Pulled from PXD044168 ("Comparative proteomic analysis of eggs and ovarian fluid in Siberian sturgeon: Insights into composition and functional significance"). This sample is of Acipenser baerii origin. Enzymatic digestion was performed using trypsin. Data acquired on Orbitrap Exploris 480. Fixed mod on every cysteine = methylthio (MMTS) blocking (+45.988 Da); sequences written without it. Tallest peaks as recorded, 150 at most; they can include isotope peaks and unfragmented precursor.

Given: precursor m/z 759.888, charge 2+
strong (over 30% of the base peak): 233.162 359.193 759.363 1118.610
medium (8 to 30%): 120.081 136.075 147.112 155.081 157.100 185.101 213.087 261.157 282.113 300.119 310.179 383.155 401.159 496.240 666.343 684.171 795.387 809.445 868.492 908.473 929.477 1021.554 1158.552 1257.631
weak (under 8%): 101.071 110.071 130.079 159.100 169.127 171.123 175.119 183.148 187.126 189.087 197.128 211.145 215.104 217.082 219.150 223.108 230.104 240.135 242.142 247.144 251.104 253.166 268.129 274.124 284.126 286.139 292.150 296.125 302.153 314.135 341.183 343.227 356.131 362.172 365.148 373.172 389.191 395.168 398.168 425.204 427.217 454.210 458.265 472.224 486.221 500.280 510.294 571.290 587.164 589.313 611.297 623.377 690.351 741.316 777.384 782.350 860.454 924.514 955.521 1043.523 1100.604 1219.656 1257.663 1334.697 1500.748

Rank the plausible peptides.
SPDTPLIEGIADYK, very strong

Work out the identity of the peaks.
147.112 (y1), 310.179 (y2), 425.204 (y3), 496.240 (y4), 666.343 (y6), 795.387 (y7), 908.473 (y8), 1021.554 (y9), 1118.610 (y10), 1219.656 (y11), 1334.697 (y12), 300.119 (b3), 401.159 (b4), 611.297 (b6), 777.384 (y7-H2O), 389.191 (y7-H2O 2+), 1100.604 (y10-H2O), 282.113 (b3-H2O), 383.155 (b4-H2O), 157.100 (a2), 373.172 (a4), 296.125 (internal PDT-H2O), 314.135 (internal PDT), 427.217 (internal DTPL), 510.294 (internal PLIEG), 623.377 (internal PLIEGI), 136.075 (immonium Y)

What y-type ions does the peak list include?
y1, y2, y3, y4, y6, y7, y8, y9, y10, y11 and y12.